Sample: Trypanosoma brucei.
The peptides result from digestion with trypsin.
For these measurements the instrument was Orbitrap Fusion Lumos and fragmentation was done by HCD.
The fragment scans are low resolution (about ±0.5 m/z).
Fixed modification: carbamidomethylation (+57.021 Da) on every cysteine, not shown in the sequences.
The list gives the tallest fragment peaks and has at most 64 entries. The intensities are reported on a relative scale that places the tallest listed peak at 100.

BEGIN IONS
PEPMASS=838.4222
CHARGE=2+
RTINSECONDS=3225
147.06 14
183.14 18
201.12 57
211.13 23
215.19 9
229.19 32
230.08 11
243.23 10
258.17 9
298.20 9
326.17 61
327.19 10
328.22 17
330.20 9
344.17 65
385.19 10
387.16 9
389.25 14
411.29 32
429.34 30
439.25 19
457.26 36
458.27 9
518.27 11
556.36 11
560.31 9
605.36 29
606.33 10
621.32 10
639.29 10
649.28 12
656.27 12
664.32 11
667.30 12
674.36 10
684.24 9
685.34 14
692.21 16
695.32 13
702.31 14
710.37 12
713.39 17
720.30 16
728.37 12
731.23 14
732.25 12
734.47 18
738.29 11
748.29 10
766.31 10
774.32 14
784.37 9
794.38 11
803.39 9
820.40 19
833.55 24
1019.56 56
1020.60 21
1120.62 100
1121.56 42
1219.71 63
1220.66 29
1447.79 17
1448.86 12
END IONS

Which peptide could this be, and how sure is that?
EVDIVTGEVESELEK [secure]

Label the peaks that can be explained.
y1 (147.06), a2 (201.12), b2-H2O (211.13), b2 (229.19), y2-H2O (258.17), b3-H2O (326.17), b3 (344.17), y3 (389.25), a4 (429.34), b4-H2O (439.25), b4 (457.26), b4 isotope (458.27), y4 (518.27), b5 (556.36), y5 (605.36), y5 isotope (606.33), y6 (734.47), y7 (833.55), y9 (1019.56), y9 isotope (1020.60), y10 (1120.62), y10 isotope (1121.56), y11 (1219.71), y11 isotope (1220.66), y13 (1447.79), y13 isotope (1448.86)

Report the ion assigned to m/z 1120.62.
That's y10 at m/z 1120.62, in other words the last 10 residues (TGEVESELEK), charge 1+.

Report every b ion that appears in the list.
b2, b3, b4 and b5.